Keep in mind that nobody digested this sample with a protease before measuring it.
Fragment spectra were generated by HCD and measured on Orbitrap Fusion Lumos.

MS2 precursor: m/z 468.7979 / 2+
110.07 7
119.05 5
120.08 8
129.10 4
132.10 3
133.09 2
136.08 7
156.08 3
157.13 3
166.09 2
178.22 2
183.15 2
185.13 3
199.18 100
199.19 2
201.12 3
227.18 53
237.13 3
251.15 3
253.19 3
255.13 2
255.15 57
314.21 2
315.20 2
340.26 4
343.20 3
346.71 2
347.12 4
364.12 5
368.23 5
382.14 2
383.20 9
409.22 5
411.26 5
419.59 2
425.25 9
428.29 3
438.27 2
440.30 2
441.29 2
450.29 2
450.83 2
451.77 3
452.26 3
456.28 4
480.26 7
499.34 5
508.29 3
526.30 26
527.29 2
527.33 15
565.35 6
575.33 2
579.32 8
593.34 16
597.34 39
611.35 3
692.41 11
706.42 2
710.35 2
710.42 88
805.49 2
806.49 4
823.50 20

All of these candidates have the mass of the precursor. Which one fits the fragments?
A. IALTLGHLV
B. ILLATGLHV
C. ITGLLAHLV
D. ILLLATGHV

Answer: B
The number of matched b and y ions is 5 for A, 9 for B, 3 for C and 6 for D.

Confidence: 0.99
Peak annotations: imm. H 110.07 | int. LA-CO 157.13 | int. LA 185.13 | a2 199.18 | b2 227.18 | y2-H2O 237.13 | int. LH 251.15 | y2 255.15 | b3 340.26 | int. LATG 343.20 | y7-H2O^2+ 346.71 | y3 368.23 | int. TGLH 409.22 | y4 425.25 | y5-H2O 508.29 | y5 526.30 | y6-H2O 579.32 | y6 597.34 | y7-H2O 692.41 | y7 710.42 | y8-H2O 805.49 | y8 823.50